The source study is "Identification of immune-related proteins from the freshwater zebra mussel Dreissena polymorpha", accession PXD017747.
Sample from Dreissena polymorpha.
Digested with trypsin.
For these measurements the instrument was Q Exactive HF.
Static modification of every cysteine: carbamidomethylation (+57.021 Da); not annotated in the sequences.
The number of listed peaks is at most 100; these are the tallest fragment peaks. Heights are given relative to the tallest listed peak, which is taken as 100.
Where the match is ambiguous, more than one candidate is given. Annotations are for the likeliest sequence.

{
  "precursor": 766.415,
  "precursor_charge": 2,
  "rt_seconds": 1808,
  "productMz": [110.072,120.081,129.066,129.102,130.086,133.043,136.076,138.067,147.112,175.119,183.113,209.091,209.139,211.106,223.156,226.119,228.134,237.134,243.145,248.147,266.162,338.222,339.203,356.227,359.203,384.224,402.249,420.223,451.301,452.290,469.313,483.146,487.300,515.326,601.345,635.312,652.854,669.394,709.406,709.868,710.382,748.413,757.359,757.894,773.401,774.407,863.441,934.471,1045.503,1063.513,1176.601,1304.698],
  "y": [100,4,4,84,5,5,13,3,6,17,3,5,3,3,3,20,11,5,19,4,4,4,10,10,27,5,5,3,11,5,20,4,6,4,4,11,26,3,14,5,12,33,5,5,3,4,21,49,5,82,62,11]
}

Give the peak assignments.
175.119 = y1+, 359.203 = y3+, 487.300 = y4+, 601.345 = y5+, 748.413 = y6+, 863.441 = y7+, 934.471 = y8+, 1063.513 = y9+, 1176.601 = y10+, 1304.698 = y11+, 652.854 = y11++, 709.868 = y12++, 228.134 = b2+, 356.227 = b3+, 469.313 = b4+, 669.394 = b6+, 1045.503 = y9-H2O+, 211.106 = b2-NH3+, 338.222 = b3-H2O+, 339.203 = b3-NH3+, 451.301 = b4-H2O+, 452.290 = b4-NH3+, 757.894 = precursor-NH3++, 243.145 = int NK, 120.081 = imm F

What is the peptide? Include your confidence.
1. INKLEADFNKPSR: high, 99%

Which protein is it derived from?
C-type lectin domain-containing protein (DPMN_100969, A0A9D4R7X0), residues 364 to 376.

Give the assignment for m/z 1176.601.
The ion at m/z 1176.601 is y10+, corresponding to the last 10 residues (LEADFNKPSR), charge 1+.

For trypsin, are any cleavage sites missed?
Yes, 1; the enzyme did not cut after K3.

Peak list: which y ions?
y1, y3, y4, y5, y6, y7, y8, y9, y10, y11 and y12.